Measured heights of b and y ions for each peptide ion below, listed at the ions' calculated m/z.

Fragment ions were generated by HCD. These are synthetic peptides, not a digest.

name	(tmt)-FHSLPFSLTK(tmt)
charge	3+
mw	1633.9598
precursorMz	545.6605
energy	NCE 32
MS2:
(257.652) 14 (b2^2)
(295.707) 1 (y3^2)
(301.168) 39 (b3^2)
(357.710) 30 (b4^2)
(376.276) 38 (y1)
(377.239) 9 (b1)
(406.237) 11 (b5^2)
(412.758) 1 (y5^2)
(461.284) 37 (y6^2)
(477.323) 100 (y2)
(479.771) 8 (b6^2)
(514.298) 40 (b2)
(517.826) 2 (y7^2)
(523.287) 7 (b7^2)
(590.407) 39 (y3)
(601.330) 63 (b3)
(677.440) 93 (y4)
(714.414) 95 (b4)
(824.508) 29 (y5)
(921.561) 25 (y6)
(958.535) 2 (b6)

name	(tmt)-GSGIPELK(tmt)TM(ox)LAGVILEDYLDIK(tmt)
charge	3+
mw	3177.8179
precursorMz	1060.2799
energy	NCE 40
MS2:
(287.192) 9 (b1)
(374.224) 12 (b2)
(376.276) 73 (y1)
(431.245) 40 (b3)
(489.360) 100 (y2)
(544.329) 66 (b4)
(604.387) 28 (y3)
(620.887) 29 (b8^2)
(641.382) 3 (b5)
(671.411) 23 (b9^2)
(717.471) 16 (y4)
(744.928) 4 (b10^2)
(770.425) 30 (b6)
(801.470) 8 (b11^2)
(836.989) 6 (b12^2)
(865.500) 12 (b13^2)
(880.534) 32 (y5)
(915.034) 9 (b14^2)
(995.561) 18 (y6)
(1124.604) 14 (y7)
(1237.688) 19 (y8)
(1350.772) 10 (y9)
(1506.862) 10 (y11)
(1577.899) 4 (y12)

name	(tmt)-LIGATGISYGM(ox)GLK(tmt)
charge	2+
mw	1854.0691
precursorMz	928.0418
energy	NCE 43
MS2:
(343.254) 100 (b1)
(376.276) 39 (y1)
(456.338) 41 (b2)
(489.360) 9 (y2)
(513.360) 26 (b3)
(546.381) 19 (y3)
(584.397) 20 (b4)
(685.445) 13 (b5)
(742.466) 20 (b6)
(855.550) 10 (b7)
(942.582) 5 (b8)
(1105.646) 1 (b9)
(1162.667) 2 (b10)

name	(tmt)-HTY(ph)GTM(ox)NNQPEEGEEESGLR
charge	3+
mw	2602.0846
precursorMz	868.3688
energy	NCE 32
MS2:
(175.119) 6 (y1)
(345.224) 5 (y3)
(367.229) 11 (b1)
(384.668) 2 (b4^2)
(432.257) 10 (y4)
(435.191) 8 (b5^2)
(468.277) 7 (b2)
(508.709) 9 (b6^2)
(561.299) 7 (y5)
(565.731) 10 (b7^2)
(616.276) 38 (y11^2)
(622.752) 36 (b8^2)
(686.781) 32 (b9^2)
(690.342) 11 (y6)
(711.306) 8 (b3)
(768.328) 6 (b4)
(819.384) 5 (y7)
(869.376) 27 (b5)
(876.406) 31 (y8)
(1005.448) 17 (y9)
(1016.411) 7 (b6)
(1130.454) 6 (b7)
(1134.491) 12 (y10)
(1231.544) 100 (y11)
(1244.497) 5 (b8)
(1359.602) 4 (y12)
(1372.555) 8 (b9)

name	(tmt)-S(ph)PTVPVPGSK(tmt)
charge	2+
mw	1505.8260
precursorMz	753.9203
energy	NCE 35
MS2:
(376.276) 12 (y1)
(397.169) 40 (b1)
(463.308) 4 (y2)
(520.329) 3 (y3)
(555.840) 1 (y9^2)
(617.382) 100 (y4)
(694.337) 3 (b4)
(716.450) 4 (y5)
(813.503) 54 (y6)
(890.459) 3 (b6)
(912.572) 4 (y7)
(1110.672) 14 (y9)

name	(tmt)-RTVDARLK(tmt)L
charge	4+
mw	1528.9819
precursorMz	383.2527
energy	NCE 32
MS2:
(132.102) 4 (y1)
(193.639) 7 (b1^2)
(244.163) 5 (b2^2)
(293.697) 2 (b3^2)
(310.189) 9 (b6^3)
(347.884) 2 (b7^3)
(351.211) 87 (b4^2)
(379.776) 2 (y4^2)
(386.271) 6 (b1)
(386.729) 6 (b5^2)
(415.295) 100 (y5^2)
(464.780) 1 (b6^2)
(472.808) 37 (y6^2)
(489.360) 15 (y2)
(521.322) 2 (b7^2)
(522.342) 7 (y7^2)
(572.866) 5 (y8^2)
(602.444) 6 (y3)
(701.414) 1 (b4)

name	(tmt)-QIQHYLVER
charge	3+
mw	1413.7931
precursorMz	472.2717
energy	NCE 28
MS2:
(175.119) 22 (y1)
(304.162) 5 (y2)
(340.192) 3 (y5^2)
(358.229) 20 (b1)
(368.719) 100 (b4^2)
(403.230) 29 (y3)
(408.722) 38 (y6^2)
(450.250) 44 (b5^2)
(471.313) 42 (b2)
(506.793) 17 (b6^2)
(516.314) 91 (y4)
(529.293) 1 (y8^2)
(556.327) 7 (b7^2)
(599.371) 89 (b3)
(620.848) 7 (b8^2)
(679.377) 76 (y5)
(736.430) 14 (b4)
(816.436) 20 (y6)

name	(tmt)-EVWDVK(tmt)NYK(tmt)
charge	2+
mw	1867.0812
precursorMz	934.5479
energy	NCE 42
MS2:
(359.213) 100 (b1)
(376.276) 26 (y1)
(458.281) 37 (b2)
(505.824) 1 (y4^2)
(539.339) 15 (y2)
(555.358) 9 (y5^2)
(608.361) 2 (b6^2)
(612.871) 2 (y6^2)
(644.361) 8 (b3)
(653.382) 19 (y3)
(665.382) 2 (b7^2)
(759.387) 68 (b4)
(858.456) 9 (b5)
(1010.640) 7 (y4)
(1109.708) 8 (y5)
(1215.714) 3 (b6)
(1224.735) 3 (y6)
(1329.757) 3 (b7)
(1410.815) 2 (y7)

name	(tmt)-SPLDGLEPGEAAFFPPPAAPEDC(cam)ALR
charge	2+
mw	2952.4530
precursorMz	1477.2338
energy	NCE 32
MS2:
(175.119) 5 (y1)
(317.202) 18 (b1)
(519.271) 27 (y4)
(527.339) 8 (b3)
(634.298) 5 (y5)
(642.366) 100 (b4)
(699.387) 7 (b5)
(812.472) 17 (b6)
(860.393) 24 (y7)
(931.430) 9 (y8)
(941.514) 65 (b7)
(1002.467) 2 (y9)
(1038.567) 2 (b8)
(1099.520) 11 (y10)
(1196.573) 20 (y11)
(1224.631) 8 (b10)
(1293.626) 80 (y12)
(1295.668) 6 (b11)
(1366.705) 6 (b12)
(1440.694) 8 (y13)
(1513.774) 9 (b13)
(1587.762) 4 (y14)
(1660.842) 17 (b14)

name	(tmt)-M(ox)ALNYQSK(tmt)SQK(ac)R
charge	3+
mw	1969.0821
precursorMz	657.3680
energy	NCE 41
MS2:
(175.119) 100 (y1)
(345.224) 14 (y2)
(377.206) 11 (b1)
(448.243) 20 (b2)
(459.290) 8 (y5^2)
(473.283) 15 (y3)
(502.806) 9 (y6^2)
(560.315) 29 (y4)
(561.327) 20 (b3)
(566.835) 7 (y7^2)
(648.367) 15 (y8^2)
(675.370) 24 (b4)
(705.389) 12 (y9^2)
(705.894) 26 (b8^2)
(761.931) 17 (y10^2)
(797.449) 45 (y11^2)
(813.440) 4 (b10^2)
(1004.605) 16 (y6)
(1132.664) 10 (y7)
(1295.727) 6 (y8)
(1410.781) 12 (b8)
(1593.891) 15 (y11)

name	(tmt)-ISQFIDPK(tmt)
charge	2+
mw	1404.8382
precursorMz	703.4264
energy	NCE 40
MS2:
(343.254) 16 (b1)
(376.276) 9 (y1)
(430.286) 8 (b2)
(473.328) 100 (y2)
(558.345) 10 (b3)
(588.355) 3 (y3)
(701.440) 1 (y4)
(705.413) 8 (b4)
(818.497) 3 (b5)
(933.524) 16 (b6)

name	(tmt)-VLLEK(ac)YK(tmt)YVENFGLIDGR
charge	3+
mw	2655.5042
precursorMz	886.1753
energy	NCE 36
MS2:
(175.119) 10 (y1)
(232.140) 100 (y2)
(329.239) 24 (b1)
(347.167) 25 (y3)
(442.323) 17 (b2)
(555.407) 8 (b3)
(630.357) 4 (y6)
(684.449) 10 (b4)
(687.942) 18 (b7^2)
(769.473) 14 (b8^2)
(819.008) 10 (b9^2)
(854.555) 11 (b5)
(883.529) 12 (b10^2)
(891.468) 5 (y8)
(940.550) 16 (b11^2)
(987.038) 5 (y14^2)
(1017.618) 5 (b6)
(1042.595) 14 (b13^2)
(1108.102) 6 (y16^2)
(1119.579) 7 (y10)
(1164.644) 11 (y17^2)
(1213.193) 9 (b16^2)
(1282.643) 8 (y11)

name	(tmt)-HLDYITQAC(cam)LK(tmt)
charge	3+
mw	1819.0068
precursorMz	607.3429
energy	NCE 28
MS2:
(298.174) 11 (b3^2)
(325.199) 15 (y3^2)
(360.717) 2 (y4^2)
(367.229) 6 (b1)
(376.276) 97 (y1)
(379.705) 48 (b4^2)
(424.747) 6 (y5^2)
(436.247) 28 (b5^2)
(475.271) 6 (y6^2)
(480.313) 5 (b2)
(486.771) 26 (b6^2)
(489.360) 79 (y2)
(550.801) 35 (b7^2)
(586.319) 50 (b8^2)
(595.340) 33 (b3)
(649.390) 100 (y3)
(666.334) 4 (b9^2)
(720.428) 63 (y4)
(758.403) 56 (b4)
(848.486) 18 (y5)
(871.488) 46 (b5)
(949.534) 16 (y6)
(972.535) 14 (b6)
(1100.594) 5 (b7)
(1171.631) 8 (b8)